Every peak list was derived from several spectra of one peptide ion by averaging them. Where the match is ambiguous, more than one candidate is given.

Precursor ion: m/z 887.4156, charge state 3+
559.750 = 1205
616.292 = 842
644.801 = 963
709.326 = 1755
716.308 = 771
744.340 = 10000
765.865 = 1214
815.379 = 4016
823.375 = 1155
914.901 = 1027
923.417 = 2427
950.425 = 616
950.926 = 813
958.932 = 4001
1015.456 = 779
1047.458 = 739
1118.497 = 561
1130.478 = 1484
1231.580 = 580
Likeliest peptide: KEENQSPAYALGEIDEAAPGAENEK 0.90
Mods: none | Formula: C112H174N30O45 | Explained intensity: 100% | Backbone bonds with an ion: 10 of 24
Labelled peaks: y7+ at 744.340; y8+ at 815.379; y10+ at 1015.456; y11+ at 1130.478; b6+ at 716.308; b9+ at 1047.458; b10+ at 1118.497; b10++ at 559.750; b11+ at 1231.580; b11++ at 616.292; b12++ at 644.801; b13++ at 709.326; b14++ at 765.865; b15++ at 823.375; b17++ at 923.417; b18++ at 958.932; b17-NH3++ at 914.901; b18-NH3++ at 950.425; b18-NH3++ 13C at 950.926

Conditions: Origin (species): Zea mays. Dissociation method: CID.